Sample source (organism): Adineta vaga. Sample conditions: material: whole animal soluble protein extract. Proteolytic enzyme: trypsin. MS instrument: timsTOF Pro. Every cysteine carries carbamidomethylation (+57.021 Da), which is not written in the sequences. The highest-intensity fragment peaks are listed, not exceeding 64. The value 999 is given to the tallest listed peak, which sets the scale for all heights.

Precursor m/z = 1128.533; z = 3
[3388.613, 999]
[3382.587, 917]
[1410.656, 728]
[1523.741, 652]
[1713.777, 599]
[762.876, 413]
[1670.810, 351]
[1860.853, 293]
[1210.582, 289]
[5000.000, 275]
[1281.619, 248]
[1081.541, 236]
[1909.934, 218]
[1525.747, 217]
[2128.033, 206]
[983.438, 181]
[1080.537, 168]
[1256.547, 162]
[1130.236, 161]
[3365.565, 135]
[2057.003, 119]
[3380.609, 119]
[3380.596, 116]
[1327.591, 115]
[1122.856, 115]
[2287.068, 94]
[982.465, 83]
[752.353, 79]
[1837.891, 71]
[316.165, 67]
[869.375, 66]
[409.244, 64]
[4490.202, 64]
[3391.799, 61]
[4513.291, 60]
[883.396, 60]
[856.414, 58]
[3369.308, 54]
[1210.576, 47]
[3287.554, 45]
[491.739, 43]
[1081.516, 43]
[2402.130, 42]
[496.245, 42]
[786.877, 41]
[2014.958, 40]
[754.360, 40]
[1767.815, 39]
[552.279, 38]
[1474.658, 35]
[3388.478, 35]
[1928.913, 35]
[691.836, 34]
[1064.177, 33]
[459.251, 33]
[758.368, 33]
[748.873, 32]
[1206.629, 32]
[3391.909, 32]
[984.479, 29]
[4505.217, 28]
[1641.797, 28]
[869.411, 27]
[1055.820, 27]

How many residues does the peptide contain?
A total of 30 residues.

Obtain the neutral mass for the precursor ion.
The expression (m/z − 1.00728) × 3 evaluates to 3382.577 Da.

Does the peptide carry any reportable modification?
No, none to report.

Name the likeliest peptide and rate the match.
{"HSVDLAEMVVEAEIFPAAFACLNDTDEYVK": 0.99}

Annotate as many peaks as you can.
316.165 = int FPA, 409.244 = y3, 491.739 = b9++, 552.279 = b5, 752.353 = b7, 754.360 = y6, 883.396 = b8, 982.465 = b9, 983.438 = y8, 1081.541 = b10, 1122.856 = prec-NH3+++, 1210.576 = b11, 1256.547 = y10, 1281.619 = b12, 1327.591 = y11, 1410.656 = b13, 1474.658 = y12, 1523.741 = b14, 1670.810 = b15, 1713.777 = y15, 1860.853 = y16, 1909.934 = b18, 2057.003 = b19, 2128.033 = b20, 2402.130 = y21

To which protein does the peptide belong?
Sperm-associated antigen 6 (XAT740_LOCUS63273, A0A816HSC3, Adineta ricciae), residues 81 to 110; number of other genes with the same peptide: 10.

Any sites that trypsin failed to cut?
Missed sites: 0.

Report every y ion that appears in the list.
y3, y6, y8, y10, y11, y12, y15, y16 and y21.

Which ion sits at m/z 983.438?
The identity of the m/z 983.438 peak is y8: the last 8 residues (NDTDEYVK), charge 1+.